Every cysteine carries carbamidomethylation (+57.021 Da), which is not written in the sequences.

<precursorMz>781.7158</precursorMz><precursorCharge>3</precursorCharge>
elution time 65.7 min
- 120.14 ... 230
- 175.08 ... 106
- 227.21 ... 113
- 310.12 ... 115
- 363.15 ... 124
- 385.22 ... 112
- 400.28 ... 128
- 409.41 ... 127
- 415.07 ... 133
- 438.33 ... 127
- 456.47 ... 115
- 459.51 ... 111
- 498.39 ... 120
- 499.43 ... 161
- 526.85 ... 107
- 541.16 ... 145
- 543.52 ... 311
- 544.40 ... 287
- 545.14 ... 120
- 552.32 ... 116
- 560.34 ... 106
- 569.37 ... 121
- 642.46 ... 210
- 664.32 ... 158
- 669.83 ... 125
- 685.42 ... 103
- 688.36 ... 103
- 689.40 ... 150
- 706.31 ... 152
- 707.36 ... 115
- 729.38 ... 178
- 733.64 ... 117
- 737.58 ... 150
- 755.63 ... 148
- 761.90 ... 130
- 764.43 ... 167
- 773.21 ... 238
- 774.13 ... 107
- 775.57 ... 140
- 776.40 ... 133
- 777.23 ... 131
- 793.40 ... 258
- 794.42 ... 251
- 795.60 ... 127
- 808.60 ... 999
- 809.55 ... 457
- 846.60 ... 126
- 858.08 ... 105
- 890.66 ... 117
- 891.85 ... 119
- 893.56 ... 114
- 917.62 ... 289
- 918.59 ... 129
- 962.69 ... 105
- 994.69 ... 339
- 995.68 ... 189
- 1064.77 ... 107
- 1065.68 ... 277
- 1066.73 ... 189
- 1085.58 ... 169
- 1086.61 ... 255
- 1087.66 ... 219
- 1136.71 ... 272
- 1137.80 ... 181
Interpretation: RPASYLSAAFSGENVSPSM[Oxidation]LDK
Certainty: probable
PTMs: oxidation on M19
Molecular formula: C101H159N27O35S
Mass error: +1.8 ppm
Share of listed intensity explained: 12%
Cleavages seen: 5 of 21
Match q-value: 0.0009
Taxon: Toxoplasma gondii
Neutral mass: 2342.126 Da
Assignments:
- 120.14 ... 230 Imm-F
- 175.08 ... 106 ?
- 227.21 ... 113 ?
- 310.12 ... 115 ?
- 363.15 ... 124 ?
- 385.22 ... 112 ?
- 400.28 ... 128 ?
- 409.41 ... 127 ?
- 415.07 ... 133 ?
- 438.33 ... 127 ?
- 456.47 ... 115 ?
- 459.51 ... 111 b9(2+)
- 498.39 ... 120 ?
- 499.43 ... 161 ?
- 526.85 ... 107 ?
- 541.16 ... 145 ?
- 543.52 ... 311 ?
- 544.40 ... 287 ?
- 545.14 ... 120 ?
- 552.32 ... 116 ?
- 560.34 ... 106 ?
- 569.37 ... 121 ?
- 642.46 ... 210 ?
- 664.32 ... 158 ?
- 669.83 ... 125 ?
- 685.42 ... 103 ?
- 688.36 ... 103 b6
- 689.40 ... 150 ?
- 706.31 ... 152 y6
- 707.36 ... 115 ?
- 729.38 ... 178 ?
- 733.64 ... 117 ?
- 737.58 ... 150 ?
- 755.63 ... 148 ?
- 761.90 ... 130 ?
- 764.43 ... 167 ?
- 773.21 ... 238 ?
- 774.13 ... 107 ?
- 775.57 ... 140 ?
- 776.40 ... 133 ?
- 777.23 ... 131 ?
- 793.40 ... 258 y7
- 794.42 ... 251 ?
- 795.60 ... 127 ?
- 808.60 ... 999 ?
- 809.55 ... 457 ?
- 846.60 ... 126 b8
- 858.08 ... 105 ?
- 890.66 ... 117 ?
- 891.85 ... 119 ?
- 893.56 ... 114 ?
- 917.62 ... 289 b9
- 918.59 ... 129 b9 iso1
- 962.69 ... 105 ?
- 994.69 ... 339 ?
- 995.68 ... 189 ?
- 1064.77 ... 107 ?
- 1065.68 ... 277 ?
- 1066.73 ... 189 ?
- 1085.58 ... 169 ?
- 1086.61 ... 255 ?
- 1087.66 ... 219 ?
- 1136.71 ... 272 ?
- 1137.80 ... 181 ?

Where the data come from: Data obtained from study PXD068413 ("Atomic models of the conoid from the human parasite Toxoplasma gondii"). The material is from Toxoplasma gondii. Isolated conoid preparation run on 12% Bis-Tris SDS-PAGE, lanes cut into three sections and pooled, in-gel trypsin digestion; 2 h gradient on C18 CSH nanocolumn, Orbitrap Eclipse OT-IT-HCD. Digestion enzyme: trypsin. Analysis was carried out on Orbitrap Eclipse. Fragment m/z values are accurate only to about 0.5.